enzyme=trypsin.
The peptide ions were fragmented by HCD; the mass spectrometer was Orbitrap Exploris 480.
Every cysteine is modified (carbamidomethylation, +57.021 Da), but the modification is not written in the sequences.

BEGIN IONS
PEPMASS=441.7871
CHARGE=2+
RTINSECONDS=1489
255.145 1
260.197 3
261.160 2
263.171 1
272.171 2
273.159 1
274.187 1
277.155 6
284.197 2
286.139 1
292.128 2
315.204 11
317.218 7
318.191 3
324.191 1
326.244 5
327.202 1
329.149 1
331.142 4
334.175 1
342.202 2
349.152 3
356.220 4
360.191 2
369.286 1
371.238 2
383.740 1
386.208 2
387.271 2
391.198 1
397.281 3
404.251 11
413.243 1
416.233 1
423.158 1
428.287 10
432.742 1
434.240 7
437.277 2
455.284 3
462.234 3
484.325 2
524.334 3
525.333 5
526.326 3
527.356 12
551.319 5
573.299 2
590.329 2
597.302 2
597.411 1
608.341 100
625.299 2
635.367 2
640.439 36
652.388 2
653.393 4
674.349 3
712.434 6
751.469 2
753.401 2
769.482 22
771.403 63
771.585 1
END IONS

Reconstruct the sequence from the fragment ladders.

Neutral mass 881.560 Da (precursor m/z 441.7871, 2+).

The y ions, taken from the C-terminus, build up from water plus a proton (19.018):
y 315.204: +296.186 = a gap that this step does not resolve
y 428.287: +113.083 = L/I
y 527.356: +99.069 = V
y 640.439: +113.083 = L/I
y 769.482: +129.043 = E
Gap between the last y ion and the whole peptide (MH+): 113.08 = L/I

The b ions, taken from the N-terminus, build up from a proton (1.007):
b 356.220: +355.213 = a gap that this step does not resolve
b 455.284: +99.064 = V

Combined: LELVL[296.186]. These steps give only the mass of each gap. Leu and Ile weigh the same, so both are written L.

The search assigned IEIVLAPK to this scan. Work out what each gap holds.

296.186 Da is APK, whose residues add up to 296.185.
The peptide's calculated mass is 881.559 Da.

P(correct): 0.99
Marked peaks:
| m/z | ion |
|---|---|
| 315.204 | y3 |
| 428.287 | y4 |
| 527.356 | y5 |
| 640.439 | y6 |
| 769.482 | y7 |
| 356.220 | b3 |
| 455.284 | b4 |
| 751.469 | y7-18 |
| 437.277 | b4-18 |
| 284.197 | internal-VLA |
| 324.191 | internal-EIV-18 |
| 326.244 | internal-IVL |
| 342.202 | internal-EIV |
| 397.281 | internal-IVLA |
Apparently also in the isolation window: LYGFSGLK, charge 2, m/z 442.75; its peaks: y2 260.197, b2 277.155, y3 317.218, b3 334.175, y4 404.251, y5 551.319, y6 608.341, b6 625.299, y7 771.403